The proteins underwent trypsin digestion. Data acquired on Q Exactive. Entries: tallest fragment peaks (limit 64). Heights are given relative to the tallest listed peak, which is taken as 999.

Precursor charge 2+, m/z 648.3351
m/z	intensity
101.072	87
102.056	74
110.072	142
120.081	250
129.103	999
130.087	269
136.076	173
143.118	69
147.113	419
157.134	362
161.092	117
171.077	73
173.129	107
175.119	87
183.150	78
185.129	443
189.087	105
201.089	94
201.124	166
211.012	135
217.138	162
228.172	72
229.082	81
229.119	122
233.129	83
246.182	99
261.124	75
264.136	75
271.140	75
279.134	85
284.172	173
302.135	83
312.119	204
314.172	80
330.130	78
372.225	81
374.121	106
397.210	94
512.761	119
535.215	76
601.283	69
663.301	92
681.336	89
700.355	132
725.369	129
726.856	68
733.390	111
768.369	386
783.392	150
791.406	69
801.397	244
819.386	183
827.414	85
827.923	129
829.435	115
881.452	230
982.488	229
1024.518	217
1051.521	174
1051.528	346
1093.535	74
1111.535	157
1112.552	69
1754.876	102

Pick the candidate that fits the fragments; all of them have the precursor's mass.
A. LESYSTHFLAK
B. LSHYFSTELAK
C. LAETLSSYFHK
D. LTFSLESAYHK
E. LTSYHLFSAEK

It's C: LAETLSSYFHK. Matched b and y ions: 1 for A, 2 for B, 8 for C, 2 for D and 1 for E.

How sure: confident, 99%
What each peak is:
- 147.113: y1
- 284.172: y2
- 681.336: y5
- 768.369: y6
- 881.452: y7
- 1111.535: y9
- 185.129: b2
- 314.172: b3
- 129.103: y1-H2O
- 130.087: y1-NH3
- 1093.535: y9-H2O
- 397.210: b4-H2O
- 157.134: a2
- 302.135: AET internal
- 102.056: immonium E
- 110.072: immonium H
- 120.081: immonium F
- 136.076: immonium Y